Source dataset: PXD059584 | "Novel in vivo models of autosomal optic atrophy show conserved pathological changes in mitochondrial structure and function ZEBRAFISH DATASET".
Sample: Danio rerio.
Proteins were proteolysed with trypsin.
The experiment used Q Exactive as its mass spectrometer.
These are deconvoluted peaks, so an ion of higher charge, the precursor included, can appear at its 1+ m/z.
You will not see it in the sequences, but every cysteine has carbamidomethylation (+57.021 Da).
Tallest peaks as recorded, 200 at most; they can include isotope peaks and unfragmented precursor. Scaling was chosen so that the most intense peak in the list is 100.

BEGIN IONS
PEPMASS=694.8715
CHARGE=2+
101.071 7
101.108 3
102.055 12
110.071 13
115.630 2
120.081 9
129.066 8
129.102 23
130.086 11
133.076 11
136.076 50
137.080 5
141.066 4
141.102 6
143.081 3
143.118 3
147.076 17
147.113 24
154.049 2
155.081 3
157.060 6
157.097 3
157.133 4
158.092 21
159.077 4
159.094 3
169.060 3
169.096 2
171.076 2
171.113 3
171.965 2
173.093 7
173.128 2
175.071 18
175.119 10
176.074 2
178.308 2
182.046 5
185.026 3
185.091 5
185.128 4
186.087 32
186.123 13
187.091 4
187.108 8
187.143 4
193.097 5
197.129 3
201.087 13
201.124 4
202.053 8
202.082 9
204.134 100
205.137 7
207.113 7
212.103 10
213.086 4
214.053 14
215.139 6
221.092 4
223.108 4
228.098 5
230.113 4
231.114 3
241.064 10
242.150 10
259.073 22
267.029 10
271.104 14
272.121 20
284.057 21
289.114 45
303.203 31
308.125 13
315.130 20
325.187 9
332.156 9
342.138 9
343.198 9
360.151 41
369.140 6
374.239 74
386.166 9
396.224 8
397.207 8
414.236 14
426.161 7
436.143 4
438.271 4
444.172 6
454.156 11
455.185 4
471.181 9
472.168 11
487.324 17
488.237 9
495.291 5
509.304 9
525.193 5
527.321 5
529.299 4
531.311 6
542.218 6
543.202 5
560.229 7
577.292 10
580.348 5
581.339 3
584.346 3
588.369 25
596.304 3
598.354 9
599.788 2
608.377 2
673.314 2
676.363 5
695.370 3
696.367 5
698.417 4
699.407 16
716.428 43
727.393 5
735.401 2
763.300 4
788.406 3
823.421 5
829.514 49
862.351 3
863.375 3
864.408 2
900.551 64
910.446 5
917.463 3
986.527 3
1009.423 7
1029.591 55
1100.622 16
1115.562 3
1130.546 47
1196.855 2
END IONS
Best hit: SSNAEAIQTIAVGK
Certainty: high
Alternatives: none found
Elemental formula: C58H101N17O22; Monoisotopic mass: 1387.7307 Da; Precursor mass error: -1.6 ppm; Explained intensity: 64%; Bond coverage: 12 of 13; Protein: chymotrypsin (ctrb.1, Q7SX97); Position in protein: 92-105; Precursor neutral mass: 1387.728 Da; Order not shown by the fragments: none
Identified fragments:
101.071 Q immonium
101.108 K immonium
102.055 E immonium
129.102 y1-H2O
130.086 y1-NH3
143.118 internal-AV-CO
147.076 a2
147.113 y1
157.060 b2-H2O
157.097 internal-VG
157.133 internal-AI-CO
158.092 internal-NA-CO
159.094 internal-NA-CO 13C
171.113 internal-AV
173.093 internal-AE-CO
175.071 b2
176.074 b2 13C
185.128 internal-AI
186.087 internal-NA
186.123 y2-H2O
187.091 internal-NA 13C
187.108 y2-NH3
187.143 internal-TI-CO
197.129 internal-TI-H2O
201.087 internal-AE
202.082 internal-SN
204.134 y2
205.137 y2 13C
212.103 internal-QT-H2O
215.139 internal-TI
230.113 internal-QT
242.150 internal-IQ
271.104 b3-H2O
289.114 b3
303.203 y3
315.130 internal-NAE
325.187 internal-IQT-H2O
332.156 a4
342.138 b4-H2O
343.198 internal-IQT
360.151 b4
374.239 y4
386.166 internal-NAEA
414.236 internal-AIQT
471.181 b5-H2O
472.168 b5-NH3
487.324 y5
542.218 b6-H2O
543.202 b6-NH3
560.229 b6
588.369 y6
673.314 b7
698.417 y7-H2O
699.407 y7-NH3
716.428 y7
829.514 y8
900.551 y9
1029.591 y10
1100.622 y11